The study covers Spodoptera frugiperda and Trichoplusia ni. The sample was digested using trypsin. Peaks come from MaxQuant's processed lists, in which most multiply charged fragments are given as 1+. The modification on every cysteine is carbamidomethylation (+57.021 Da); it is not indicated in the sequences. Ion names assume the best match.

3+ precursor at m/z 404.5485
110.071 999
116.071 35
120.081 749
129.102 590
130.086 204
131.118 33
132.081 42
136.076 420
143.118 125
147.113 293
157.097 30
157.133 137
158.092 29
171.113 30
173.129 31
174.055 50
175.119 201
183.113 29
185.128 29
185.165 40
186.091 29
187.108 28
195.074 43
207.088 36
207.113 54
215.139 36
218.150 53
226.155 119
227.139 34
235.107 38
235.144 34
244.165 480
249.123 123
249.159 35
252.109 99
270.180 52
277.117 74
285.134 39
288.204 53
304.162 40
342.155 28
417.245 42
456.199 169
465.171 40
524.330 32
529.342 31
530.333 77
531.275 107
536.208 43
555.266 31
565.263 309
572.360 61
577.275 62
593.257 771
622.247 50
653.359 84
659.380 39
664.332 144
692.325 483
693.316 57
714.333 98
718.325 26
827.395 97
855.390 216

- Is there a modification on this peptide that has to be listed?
  Modifications to report: none.

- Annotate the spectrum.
  147.113 [y1 +K]; 244.165 [y2 +P]; 252.109 [b2 +HN]; 456.199 [b4 +FG]; 593.257 [b5 +H]; 692.325 [b6 +V]; 855.390 [b7 +Y]; 129.102 [y1-H2O]; 130.086 [y1-NH3]; 226.155 [y2-H2O]; 227.139 [y2-NH3]; 565.263 [a5]; 664.332 [a6]; 827.395 [a7]; 342.155 [int FGH]; 110.071 [immonium H]; 120.081 [immonium F]; 136.076 [immonium Y]

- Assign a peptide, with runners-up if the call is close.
  1. HNFGHVYIPK: almost certain

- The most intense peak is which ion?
  For m/z 110.071, the assignment is immonium H: the immonium ion of histidine.

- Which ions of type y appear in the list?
  y1 and y2.